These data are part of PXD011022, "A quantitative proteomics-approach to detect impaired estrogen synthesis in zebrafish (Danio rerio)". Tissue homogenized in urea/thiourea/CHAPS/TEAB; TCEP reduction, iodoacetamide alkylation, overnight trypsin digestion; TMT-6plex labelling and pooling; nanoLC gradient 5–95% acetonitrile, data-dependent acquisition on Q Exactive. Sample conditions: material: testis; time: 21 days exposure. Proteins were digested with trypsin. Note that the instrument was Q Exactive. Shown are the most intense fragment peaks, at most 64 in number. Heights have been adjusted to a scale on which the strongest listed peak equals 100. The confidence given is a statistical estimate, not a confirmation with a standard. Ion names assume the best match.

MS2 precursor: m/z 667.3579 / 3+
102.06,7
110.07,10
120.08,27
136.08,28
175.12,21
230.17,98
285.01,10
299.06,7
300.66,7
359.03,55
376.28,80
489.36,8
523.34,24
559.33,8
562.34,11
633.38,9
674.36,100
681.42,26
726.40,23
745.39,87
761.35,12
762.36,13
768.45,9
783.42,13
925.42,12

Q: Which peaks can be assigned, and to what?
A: y(1) 376.28, y(2) 523.34, y(4) 681.42, y(5) 768.45, b(3) 559.33, b(4) 674.36, b(5) 745.39, Imm-E 102.06, Imm-F 120.08, cleaved tag 230.17

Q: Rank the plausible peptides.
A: (tmt)-SLEDAIASDTSGTFK(tmt) - 99%

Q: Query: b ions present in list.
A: b3, b4 and b5.

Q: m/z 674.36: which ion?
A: m/z 674.36 = b(4); the first 4 residues (SLED), charge 1+.

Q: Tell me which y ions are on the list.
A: y1, y2, y4 and y5.